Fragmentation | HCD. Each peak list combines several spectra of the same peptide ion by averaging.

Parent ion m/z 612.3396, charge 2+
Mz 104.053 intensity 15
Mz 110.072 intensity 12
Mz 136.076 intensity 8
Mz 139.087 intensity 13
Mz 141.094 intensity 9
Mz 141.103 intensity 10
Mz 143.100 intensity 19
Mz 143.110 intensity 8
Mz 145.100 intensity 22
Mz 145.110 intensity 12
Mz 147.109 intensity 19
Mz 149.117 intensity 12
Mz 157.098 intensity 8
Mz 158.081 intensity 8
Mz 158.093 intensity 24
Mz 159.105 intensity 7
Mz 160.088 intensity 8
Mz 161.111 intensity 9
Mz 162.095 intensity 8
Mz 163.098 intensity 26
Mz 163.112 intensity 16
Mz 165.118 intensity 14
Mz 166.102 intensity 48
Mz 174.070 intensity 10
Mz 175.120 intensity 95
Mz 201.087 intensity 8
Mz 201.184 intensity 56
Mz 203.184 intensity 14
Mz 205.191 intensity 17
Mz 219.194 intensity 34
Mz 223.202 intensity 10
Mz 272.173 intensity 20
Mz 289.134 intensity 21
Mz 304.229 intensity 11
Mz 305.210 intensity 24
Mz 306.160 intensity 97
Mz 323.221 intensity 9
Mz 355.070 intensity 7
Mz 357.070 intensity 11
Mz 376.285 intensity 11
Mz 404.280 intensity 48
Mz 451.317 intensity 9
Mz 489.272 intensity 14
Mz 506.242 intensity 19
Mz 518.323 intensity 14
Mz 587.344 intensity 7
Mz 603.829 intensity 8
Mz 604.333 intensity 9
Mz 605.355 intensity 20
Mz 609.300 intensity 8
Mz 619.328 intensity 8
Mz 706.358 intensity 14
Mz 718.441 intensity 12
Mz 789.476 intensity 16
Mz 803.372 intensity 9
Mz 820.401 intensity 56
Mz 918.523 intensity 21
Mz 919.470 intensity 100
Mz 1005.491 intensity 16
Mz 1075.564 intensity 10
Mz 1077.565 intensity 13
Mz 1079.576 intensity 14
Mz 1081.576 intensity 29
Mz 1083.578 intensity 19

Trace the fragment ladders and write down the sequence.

Taking the precursor at m/z 612.3396 with its charge of 2+, we get a neutral mass of 1222.665 Da.

y series | from C-terminus | start H2O + H+ (19.018):
y1 175.120: +156.102 = R
y2 306.160: +131.040 = M
y4 506.242: +200.082 = maybe A + E; order not shown
y5 619.328: +113.086 = L/I
y6 706.358: +87.030 = S
y7 820.401: +114.043 = N
End of the y ladder to MH+: 403.27 = V with the terminal +304.21

b series, read from the N-terminus, beginning at a proton (1.007):
b1 404.280: +403.273 = V with the terminal +304.21
b2 518.323: +114.043 = N
b3 605.355: +87.032 = S
b4 718.441: +113.086 = L/I
b5 789.476: +71.035 = A
b6 918.523: +129.047 = E
What remains between the final b ion and the whole peptide (MH+, less water)? 287.14 = maybe M + R, or T + W; order not shown

The matched sequence, [iTRAQ8plex]-VNSIAEMR, has a theoretical mass of 1222.665 Da. The masses do not tell L from I, so that choice is not read from the ladders.

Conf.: confident, 99%
Matched peaks: 175.120 y1+, 306.160 y2+, 506.242 y4+, 619.328 y5+, 706.358 y6+, 820.401 y7+, 404.280 b1+, 518.323 b2+, 605.355 b3+, 718.441 b4+, 789.476 b5+, 918.523 b6+, 158.093 y1-NH3+, 289.134 y2-NH3+, 803.372 y7-NH3+, 587.344 b3-H2O+, 376.285 a1+, 603.829 p-NH3++, 201.087 internal-AE, 104.053 M immonium, 305.210 whole tag, 604.333 p-NH3++ isotope